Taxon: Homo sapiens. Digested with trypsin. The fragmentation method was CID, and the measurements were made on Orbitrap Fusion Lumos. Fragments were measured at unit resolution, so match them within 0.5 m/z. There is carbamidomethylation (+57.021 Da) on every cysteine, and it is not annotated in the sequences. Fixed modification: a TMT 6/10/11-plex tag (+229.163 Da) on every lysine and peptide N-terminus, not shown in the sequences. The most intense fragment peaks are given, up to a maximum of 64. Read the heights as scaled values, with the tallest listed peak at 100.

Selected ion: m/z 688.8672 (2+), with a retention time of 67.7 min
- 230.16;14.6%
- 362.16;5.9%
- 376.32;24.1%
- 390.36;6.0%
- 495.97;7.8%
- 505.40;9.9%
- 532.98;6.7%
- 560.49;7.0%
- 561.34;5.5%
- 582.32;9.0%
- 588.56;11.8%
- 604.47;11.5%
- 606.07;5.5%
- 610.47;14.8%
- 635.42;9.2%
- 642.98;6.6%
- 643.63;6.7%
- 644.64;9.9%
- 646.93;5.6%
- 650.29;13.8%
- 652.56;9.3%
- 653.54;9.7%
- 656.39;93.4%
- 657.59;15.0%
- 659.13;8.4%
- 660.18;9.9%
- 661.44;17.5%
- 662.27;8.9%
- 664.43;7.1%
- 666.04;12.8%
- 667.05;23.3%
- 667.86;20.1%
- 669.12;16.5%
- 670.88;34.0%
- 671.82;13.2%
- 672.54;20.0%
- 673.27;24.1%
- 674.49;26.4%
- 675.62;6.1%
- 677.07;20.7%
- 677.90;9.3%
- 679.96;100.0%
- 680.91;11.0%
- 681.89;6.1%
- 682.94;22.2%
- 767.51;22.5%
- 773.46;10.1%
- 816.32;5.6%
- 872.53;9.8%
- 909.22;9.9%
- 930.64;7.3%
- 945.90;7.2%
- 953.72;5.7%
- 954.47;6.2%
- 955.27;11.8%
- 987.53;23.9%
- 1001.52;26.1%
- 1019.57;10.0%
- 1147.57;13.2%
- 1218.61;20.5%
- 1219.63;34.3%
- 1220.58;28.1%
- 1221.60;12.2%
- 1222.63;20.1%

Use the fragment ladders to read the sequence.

In neutral form, the 2+ precursor at m/z 688.8672 has a mass of 1375.720 Da.

y ions in order from the C-terminus, measured from water plus a proton (19.018):
y1 376.32: +357.30 = K(+229.16)
y2 505.40: +129.08 = E
y3 604.47: +99.07 = V
y4 767.51: +163.04 = Y
y5 930.64: +163.13 = Y
y6 987.53: +56.89 = G
From the last y ion up to MH+: 389.20 = C(+57.02) with the terminal +229.16

The b series is read from the N-terminus and starts from a proton (1.007):
b1 390.36: +389.35 = C(+57.02) with the terminal +229.16
b3 610.47: +220.11 = tentatively G + Y, order unknown
b4 773.46: +162.99 = Y
b5 872.53: +99.07 = V
b6 1001.52: +128.99 = E
From the final b ion to the whole peptide (MH+ minus water): 357.20 = K(+229.16)

Peptide match CGYYVEK; calc. mass 1375.721 Da.

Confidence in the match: 0.98
Labelled peaks:
679.96,precursor-H2O++
1001.52,b6
376.32,y1
987.53,y6
767.51,y4
610.47,b3
604.47,y3
773.46,b4
505.40,y2
872.53,b5
582.32,a3
930.64,y5
390.36,b1
362.16,a1